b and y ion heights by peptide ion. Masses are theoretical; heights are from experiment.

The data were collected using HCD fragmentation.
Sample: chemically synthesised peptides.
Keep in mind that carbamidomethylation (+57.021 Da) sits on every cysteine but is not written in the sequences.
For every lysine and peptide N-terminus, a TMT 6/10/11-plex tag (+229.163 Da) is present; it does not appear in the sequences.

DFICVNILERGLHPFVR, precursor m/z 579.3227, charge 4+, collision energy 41
175.119	38 y1
259.658	18 y4^2
274.187	10 y2
328.187	2 y5^2
345.197	43 b1
421.256	24 y3
491.291	11 y8^2
492.266	100 b2
518.309	55 y4
555.812	6 y9^2
605.350	72 b3
612.354	25 y10^2
655.367	6 y5
668.896	18 y11^2
725.917	29 y12^2
745.405	6 b10^2
765.380	30 b4
773.916	8 b11^2
775.452	11 y13^2
825.473	11 y7
830.458	5 b12^2
855.467	7 y14^2
864.449	5 b5
978.492	5 b6

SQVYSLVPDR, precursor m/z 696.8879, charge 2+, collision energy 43
175.119	100 y1
290.146	2 y2
317.202	35 b1
387.199	29 y3
445.261	41 b2
486.267	7 y4
544.329	34 b3
599.351	4 y5
686.383	6 y6
707.393	21 b4
794.425	38 b5
849.446	10 y7
907.509	12 b6
948.515	5 y8

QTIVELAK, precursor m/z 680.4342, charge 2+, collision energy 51
358.229	100 b1
376.276	23 y1
447.313	16 y2
459.276	82 b2
560.397	7 y3
572.361	34 b3
689.440	3 y4
788.508	2 y5
800.472	10 b5

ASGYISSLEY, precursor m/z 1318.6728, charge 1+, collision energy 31
301.207	17 b1
388.239	13 b2
445.261	22 b3
608.324	100 b4
721.408	63 b5
808.440	45 b6
895.472	48 b7
1008.556	27 b8
1137.599	41 b9

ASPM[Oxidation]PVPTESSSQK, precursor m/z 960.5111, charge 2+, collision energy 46
301.207	100 b1
376.276	50 y1
388.239	97 b2
485.292	8 b3
504.334	22 y2
591.366	24 y3
632.328	10 b4
678.398	20 y4
765.430	25 y5
894.473	13 y6
995.521	8 y7
1092.573	43 y8
1191.642	3 y9
1288.695	5 y10

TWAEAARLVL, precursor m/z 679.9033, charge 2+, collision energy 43
132.102	9 y1
231.170	69 y2
331.218	85 b1
344.254	4 y3
500.355	10 y4
508.280	84 b7^2
517.297	45 b2
564.822	12 b8^2
571.393	10 y5
588.334	55 b3
614.356	10 b9^2
642.430	44 y6
717.377	100 b4
771.472	14 y7
788.414	68 b5
842.509	25 y8
859.451	33 b6
1028.589	30 y9

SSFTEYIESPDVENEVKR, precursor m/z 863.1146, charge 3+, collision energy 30
175.119	21 y1
266.692	2 y2^2
316.226	12 y3^2
317.202	17 b1
380.748	3 y4^2
404.234	16 b2
437.769	32 y5^2
502.290	5 y6^2
532.377	4 y2
551.303	22 b3
551.825	100 y7^2
609.338	3 y8^2
631.445	6 y3
652.350	18 b4
657.864	37 y9^2
701.380	54 y10^2
760.488	4 y4
765.902	18 y11^2
781.393	98 b5
822.444	15 y12^2
874.531	14 y5
903.975	21 y13^2
944.456	89 b6
968.497	8 y14^2
1003.573	14 y6
1019.021	12 y15^2
1057.540	37 b7
1092.555	7 y16^2
1102.642	18 y7
1136.071	10 y17^2
1186.583	41 b8
1207.112	21 b17^2
1273.615	22 b9
1314.721	48 y9
1401.754	26 y10
1485.695	19 b11
1530.796	24 y11
1643.880	9 y12
1713.806	3 b13
1935.986	2 y14

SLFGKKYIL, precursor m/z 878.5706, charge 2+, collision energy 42
317.202	100 b1
430.286	73 b2
496.321	9 b5^2
577.355	40 b3
634.376	19 b4
663.931	6 y7^2
674.950	42 b6^2
720.473	10 y8^2
756.481	31 b7^2
765.507	36 y4
813.023	8 b8^2
991.634	25 b5
1179.786	16 y6
1326.855	41 y7
1439.939	13 y8

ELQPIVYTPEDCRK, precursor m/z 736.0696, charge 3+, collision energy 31
346.707	100 y3^2
359.213	21 b1
376.276	9 y1
404.221	10 y4^2
472.297	18 b2
517.269	15 y6^2
567.792	7 y7^2
600.355	72 b3
649.324	13 y8^2
692.407	12 y3
697.408	1 b4
698.858	10 y9^2
755.400	3 y10^2
803.927	61 y11^2
810.492	18 b5
867.956	7 y12^2
909.561	21 b6
915.966	1 b13^2
924.498	18 y13^2
1033.530	24 y6
1072.624	9 b7
1134.578	7 y7
1173.672	7 b8
1297.641	10 y8
1396.709	4 y9
1514.794	12 b11
1606.846	6 y11

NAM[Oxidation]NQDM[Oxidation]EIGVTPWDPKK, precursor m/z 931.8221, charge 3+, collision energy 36
344.213	6 b1
376.276	10 y1
415.250	6 b2
415.797	100 y3^2
473.310	5 y4^2
562.286	6 b3
566.350	1 y5^2
614.876	28 y6^2
665.400	10 y7^2
676.329	5 b4
714.934	1 y8^2
733.534	1 y2
743.445	4 y9^2
799.987	2 y10^2
804.387	6 b5
830.586	59 y3
919.414	10 b6
945.613	7 y4
1066.449	2 b7
1195.492	6 b8
1228.745	23 y6
1329.793	6 y7
1365.598	2 b10
1485.883	3 y9

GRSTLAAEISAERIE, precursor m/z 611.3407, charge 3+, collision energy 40
148.060	11 y1
222.150	18 b2^2
261.145	11 y2
265.666	6 b3^2
287.192	2 b1
316.190	14 b4^2
372.732	14 b5^2
408.250	31 b6^2
417.246	28 y3
443.769	32 b7^2
508.290	100 b8^2
546.288	11 y4
564.832	29 b9^2
608.348	41 b10^2
617.325	23 y5
631.372	3 b4
643.867	12 b11^2
704.357	77 y6
708.388	17 b12^2
744.457	5 b5
815.494	7 b6
817.441	34 y7
886.531	5 b7
946.484	16 y8
1015.573	12 b8
1017.521	16 y9
1088.558	11 y10
1128.657	1 b9
1201.642	3 y11
1302.690	2 y12
1389.722	1 y13

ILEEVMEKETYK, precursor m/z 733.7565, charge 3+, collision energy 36
343.254	100 b1
376.276	45 y1
456.338	45 b2
539.339	27 y2
563.847	55 y5^2
585.381	45 b3
628.369	27 y6^2
640.387	45 y3
693.889	36 y7^2
714.424	64 b4
715.920	27 b8^2
743.423	36 y8^2
769.429	36 y4
780.441	36 b9^2
807.944	36 y9^2
813.492	36 b5
830.965	18 b10^2
872.466	45 y10^2
912.497	9 b11^2
929.008	100 y11^2
944.532	18 b6
1073.575	18 b7

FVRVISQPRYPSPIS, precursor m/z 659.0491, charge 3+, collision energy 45
106.050	12 y1
219.134	9 y2
316.187	35 y3
316.708	67 b3^2
366.242	6 b4^2
377.239	62 b1
403.219	3 y4
422.784	14 b5^2
466.300	21 b6^2
476.307	38 b2
500.271	8 y5
530.329	100 b7^2
578.856	21 b8^2
632.408	5 b3
656.906	15 b9^2
663.335	3 y6
731.477	3 b4
738.438	9 b10^2
786.964	9 b11^2
799.954	6 y14^2
830.480	9 b12^2
916.489	15 y8
931.593	8 b6
1044.547	5 y9
1059.651	12 b7
1131.579	8 y10
1156.704	3 b8
1244.663	6 y11
1343.732	3 y12

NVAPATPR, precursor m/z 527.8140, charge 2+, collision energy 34
175.119	42 y1
272.172	29 y2
344.213	52 b1
443.282	45 b2
514.319	100 b3
541.309	45 y5
612.346	34 y6
682.409	34 b5
711.415	31 y7
783.456	68 b6